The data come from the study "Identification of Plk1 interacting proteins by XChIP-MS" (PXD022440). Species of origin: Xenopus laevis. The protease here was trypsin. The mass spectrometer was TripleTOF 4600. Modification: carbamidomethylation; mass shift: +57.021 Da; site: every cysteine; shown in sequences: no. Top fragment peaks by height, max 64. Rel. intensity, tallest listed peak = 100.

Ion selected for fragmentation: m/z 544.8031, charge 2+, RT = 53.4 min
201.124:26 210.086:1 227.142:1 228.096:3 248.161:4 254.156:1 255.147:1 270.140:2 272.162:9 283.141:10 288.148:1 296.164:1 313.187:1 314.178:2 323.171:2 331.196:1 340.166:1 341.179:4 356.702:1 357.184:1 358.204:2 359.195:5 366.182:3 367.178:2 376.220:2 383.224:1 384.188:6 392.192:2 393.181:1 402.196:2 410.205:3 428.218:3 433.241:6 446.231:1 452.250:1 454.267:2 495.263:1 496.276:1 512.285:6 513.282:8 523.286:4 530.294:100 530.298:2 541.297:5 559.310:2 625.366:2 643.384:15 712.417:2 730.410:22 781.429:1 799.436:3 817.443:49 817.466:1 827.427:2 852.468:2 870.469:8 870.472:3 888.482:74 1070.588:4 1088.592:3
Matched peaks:
* 201.124 = b2
* 313.187 = y6-H2O²⁺
* 331.196 = a4
* 341.179 = b4-H2O
* 356.702 = y7-H2O²⁺
* 359.195 = b4
* 384.188 = int PSAQ
* 428.218 = b5-H2O
* 433.241 = y4
* 446.231 = b5
* 495.263 = y10²⁺
* 512.285 = y5-H2O
* 530.294 = y5
* 541.297 = b6-H2O
* 559.310 = b6
* 625.366 = y6-H2O
* 643.384 = y6
* 730.410 = y7
* 870.469 = y9-H2O
* 888.482 = y9
* 1088.592 = precursor
Peptide: VTTGSLPSAQK, probability 98%
Error: +4.0 ppm; Share of listed intensity explained: 67%; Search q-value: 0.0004; Precursor neutral mass: 1087.592 Da; Order not fixed by the main ion series: T3-G4, S8-K11